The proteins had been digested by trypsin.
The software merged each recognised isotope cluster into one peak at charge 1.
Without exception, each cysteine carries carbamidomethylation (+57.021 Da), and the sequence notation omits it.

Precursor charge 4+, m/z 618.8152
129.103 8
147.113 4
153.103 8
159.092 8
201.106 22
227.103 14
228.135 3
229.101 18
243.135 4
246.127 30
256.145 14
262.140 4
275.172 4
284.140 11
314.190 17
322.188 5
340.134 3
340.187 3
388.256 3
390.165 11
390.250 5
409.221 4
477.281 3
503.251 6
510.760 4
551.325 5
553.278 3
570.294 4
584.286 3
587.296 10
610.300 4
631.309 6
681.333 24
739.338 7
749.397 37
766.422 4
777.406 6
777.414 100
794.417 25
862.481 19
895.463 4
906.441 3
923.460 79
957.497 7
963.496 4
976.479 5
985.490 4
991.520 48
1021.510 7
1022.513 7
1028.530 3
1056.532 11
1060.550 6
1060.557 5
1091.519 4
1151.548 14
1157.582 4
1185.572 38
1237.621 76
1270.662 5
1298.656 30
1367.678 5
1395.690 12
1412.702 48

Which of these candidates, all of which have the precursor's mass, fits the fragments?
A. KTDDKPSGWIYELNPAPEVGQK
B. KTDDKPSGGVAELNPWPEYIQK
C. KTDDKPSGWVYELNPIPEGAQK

It's B: KTDDKPSGGVAELNPWPEYIQK.

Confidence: 0.99
Peaks accounted for:
y1-H2O: 129.103
y1: 147.113
Imm-W: 159.092
GVA internal: 228.135
y2: 275.172
y3: 388.256
PEY internal: 390.165
PEYI internal: 503.251
y4: 551.325
b5-H2O: 570.294
b12-H2O++: 584.286
PEYIQ internal: 631.309
y6: 777.414
a10: 957.497
y7: 963.496
b10: 985.490
b11: 1056.532
y8: 1060.550
a12: 1157.582
b12: 1185.572
y10-NH3: 1270.662
b13: 1298.656
b14-NH3: 1395.690
b14: 1412.702